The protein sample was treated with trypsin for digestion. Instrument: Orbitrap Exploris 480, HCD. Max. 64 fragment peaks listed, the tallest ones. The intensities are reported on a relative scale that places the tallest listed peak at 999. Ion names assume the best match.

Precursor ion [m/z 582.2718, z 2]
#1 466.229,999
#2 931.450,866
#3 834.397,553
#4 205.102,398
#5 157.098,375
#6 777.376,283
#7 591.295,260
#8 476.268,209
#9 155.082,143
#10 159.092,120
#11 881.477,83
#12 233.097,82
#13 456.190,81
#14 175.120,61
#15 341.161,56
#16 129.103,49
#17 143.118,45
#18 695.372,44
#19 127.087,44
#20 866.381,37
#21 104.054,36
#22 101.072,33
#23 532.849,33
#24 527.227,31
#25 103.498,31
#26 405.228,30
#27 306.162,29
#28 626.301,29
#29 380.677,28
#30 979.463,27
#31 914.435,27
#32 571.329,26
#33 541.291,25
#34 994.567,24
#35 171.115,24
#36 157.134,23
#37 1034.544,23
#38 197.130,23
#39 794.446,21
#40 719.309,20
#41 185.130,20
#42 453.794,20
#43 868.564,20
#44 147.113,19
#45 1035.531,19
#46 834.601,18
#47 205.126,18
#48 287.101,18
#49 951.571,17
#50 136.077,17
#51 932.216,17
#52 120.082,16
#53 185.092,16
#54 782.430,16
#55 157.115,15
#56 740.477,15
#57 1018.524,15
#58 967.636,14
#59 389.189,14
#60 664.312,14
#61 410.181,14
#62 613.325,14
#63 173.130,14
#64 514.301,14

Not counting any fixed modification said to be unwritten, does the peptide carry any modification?
Nope.

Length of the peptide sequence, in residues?
Number of residues: 10.

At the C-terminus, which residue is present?
R (arginine).

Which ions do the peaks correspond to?
| m/z | ion |
|---|---|
| 175.120 | y1 |
| 306.162 | y2 |
| 405.228 | y3 |
| 476.268 | y4 |
| 591.295 | y5 |
| 777.376 | y6 |
| 389.189 | y6++ |
| 834.397 | y7 |
| 931.450 | y8 |
| 466.229 | y8++ |
| 233.097 | b2 |
| 380.677 | y6-NH3++ |
| 205.102 | a2 |
| 127.087 | internal PG-CO |
| 155.082 | internal PG |
| 341.161 | internal PGW |
| 456.190 | internal PGWD |
| 527.227 | internal PGWDA |
| 626.301 | internal PGWDAV |
| 104.054 | immonium M |
| 159.092 | immonium W |

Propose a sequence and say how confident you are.
TMPGWDAVMR
Confidence: 99%
Looks chimeric with: GLLSVYQLSGK (2+, m/z 582.84): y1 147.113, b2 171.115, y6 695.372, y7 794.446, y8 881.477, y9 994.567